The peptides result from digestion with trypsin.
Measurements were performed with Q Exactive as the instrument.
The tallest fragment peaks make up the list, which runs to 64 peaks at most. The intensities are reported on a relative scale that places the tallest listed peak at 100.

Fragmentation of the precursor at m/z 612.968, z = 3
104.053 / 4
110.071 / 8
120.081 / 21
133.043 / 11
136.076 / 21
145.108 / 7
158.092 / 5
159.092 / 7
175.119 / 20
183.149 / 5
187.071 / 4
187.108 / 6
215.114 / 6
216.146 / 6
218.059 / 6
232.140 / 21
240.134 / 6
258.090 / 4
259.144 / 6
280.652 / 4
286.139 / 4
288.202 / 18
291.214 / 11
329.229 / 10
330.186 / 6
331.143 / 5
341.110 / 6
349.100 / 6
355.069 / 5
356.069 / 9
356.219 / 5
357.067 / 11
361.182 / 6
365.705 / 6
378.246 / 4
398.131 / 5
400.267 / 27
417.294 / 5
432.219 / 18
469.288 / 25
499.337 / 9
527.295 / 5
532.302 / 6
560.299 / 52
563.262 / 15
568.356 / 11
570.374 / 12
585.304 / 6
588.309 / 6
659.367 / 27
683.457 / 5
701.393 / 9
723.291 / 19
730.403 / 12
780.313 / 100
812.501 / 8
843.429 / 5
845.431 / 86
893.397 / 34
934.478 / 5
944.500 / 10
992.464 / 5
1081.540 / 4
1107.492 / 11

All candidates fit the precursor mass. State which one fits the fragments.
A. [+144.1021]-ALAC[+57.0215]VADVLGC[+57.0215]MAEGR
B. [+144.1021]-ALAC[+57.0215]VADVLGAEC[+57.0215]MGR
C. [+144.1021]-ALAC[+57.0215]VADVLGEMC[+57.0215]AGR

A fits best. Matched fragment ions of the b and y series: 18 for A, 15 for B and 15 for C.

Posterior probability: 0.99
Interpreted peaks:
780.313 y7
845.431 b7
560.299 b4
893.397 y8
400.267 b3
659.367 b5
232.140 y2
175.119 y1
723.291 y6
432.219 y4
563.262 y5
730.403 b6
133.043 immonium C(cam)
1107.492 y10
329.229 b2
944.500 b8
145.108 tag ion
361.182 y3
218.059 int. GC[+57.0215]
532.302 a4
216.146 b1
215.114 y2-NH3
349.100 int. GC[+57.0215]M
158.092 y1-NH3
992.464 y9
331.143 int. AC[+57.0215]V
286.139 int. VAD
104.053 immonium M
187.071 int. AD